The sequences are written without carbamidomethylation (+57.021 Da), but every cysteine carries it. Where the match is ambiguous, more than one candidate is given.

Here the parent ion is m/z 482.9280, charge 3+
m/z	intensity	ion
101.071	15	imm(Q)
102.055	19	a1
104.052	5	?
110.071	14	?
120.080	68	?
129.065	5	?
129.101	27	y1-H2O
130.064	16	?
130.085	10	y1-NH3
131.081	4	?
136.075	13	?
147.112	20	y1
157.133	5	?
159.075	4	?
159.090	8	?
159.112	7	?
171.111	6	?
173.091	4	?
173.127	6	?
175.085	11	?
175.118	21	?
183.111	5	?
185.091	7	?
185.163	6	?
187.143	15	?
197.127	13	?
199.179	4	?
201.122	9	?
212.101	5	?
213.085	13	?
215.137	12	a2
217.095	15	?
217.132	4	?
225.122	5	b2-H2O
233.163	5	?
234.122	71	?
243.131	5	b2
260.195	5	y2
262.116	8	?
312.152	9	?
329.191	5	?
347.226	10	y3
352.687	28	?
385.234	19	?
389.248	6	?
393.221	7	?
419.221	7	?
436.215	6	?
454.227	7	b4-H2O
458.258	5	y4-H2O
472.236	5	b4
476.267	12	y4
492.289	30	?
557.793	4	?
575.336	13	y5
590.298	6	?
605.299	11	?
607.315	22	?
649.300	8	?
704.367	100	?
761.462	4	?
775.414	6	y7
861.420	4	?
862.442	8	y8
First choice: EIQTLSAEVESLK, 99%
Theoretical neutral mass: 1445.7613 Da
Matched intensity: 22%
Cleavages seen: 9 of 12
From protein: Arginine--tRNA ligase, cytoplasmic (RARS1, A0A671U902)
Location: 26-38
Stretches of unproven order: E1-I2, Q3-T4, A7-E8

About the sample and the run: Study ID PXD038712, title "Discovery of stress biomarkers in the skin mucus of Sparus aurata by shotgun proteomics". The specimen is from Sparus aurata. Sample details: material: skin mucus; treatment: hypoxia. For digestion, trypsin was used. Tandem mass spectra were obtained on Q Exactive.